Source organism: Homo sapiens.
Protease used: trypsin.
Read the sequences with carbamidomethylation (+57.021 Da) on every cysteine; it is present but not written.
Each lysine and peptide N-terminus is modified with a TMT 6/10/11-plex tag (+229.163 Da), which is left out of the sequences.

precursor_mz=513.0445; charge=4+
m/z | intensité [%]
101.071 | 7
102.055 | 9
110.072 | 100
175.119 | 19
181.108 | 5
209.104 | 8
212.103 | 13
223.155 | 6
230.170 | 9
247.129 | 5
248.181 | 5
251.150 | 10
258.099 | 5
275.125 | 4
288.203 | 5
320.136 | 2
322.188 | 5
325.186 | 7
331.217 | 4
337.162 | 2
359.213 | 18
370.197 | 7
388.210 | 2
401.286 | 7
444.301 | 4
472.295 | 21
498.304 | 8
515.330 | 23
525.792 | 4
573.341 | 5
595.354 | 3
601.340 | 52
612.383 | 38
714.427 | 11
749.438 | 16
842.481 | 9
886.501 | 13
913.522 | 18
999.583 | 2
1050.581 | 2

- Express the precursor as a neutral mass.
  Computed: 2048.149 Da. Method: (m/z − 1.00728) × 4.

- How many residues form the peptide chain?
  15 residues long.

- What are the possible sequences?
  EIEIQAHLHHPNILR (confident)

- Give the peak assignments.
    101.07 imm. Q
  102.06 imm. E
  110.07 imm. H
  175.12 y1
  181.11 int AH-CO
  209.10 int AH
  212.10 int PN
  223.16 int HL-CO
  230.17 cleaved tag
  247.13 int HH-CO
  251.15 int HL
  275.13 int HH
  288.20 y2
  322.19 int AHL
  325.19 int PNI
  331.22 a1
  337.16 int QAH
  359.21 b1
  388.21 int HLH
  401.29 y3
  444.30 a2
  472.30 b2
  498.30 y4-NH3
  515.33 y4
  525.79 b7++
  573.34 a3
  595.35 y5-NH3
  601.34 b3
  612.38 y5
  714.43 b4
  749.44 y6
  842.48 b5
  886.50 y7
  913.52 b6
  999.58 y8
  1050.58 b7

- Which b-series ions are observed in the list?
  b1, b2, b3, b4, b5, b6 and b7.

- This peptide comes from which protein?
  Aurora kinase B (AURKB, Q96GD4), residues 125 to 139.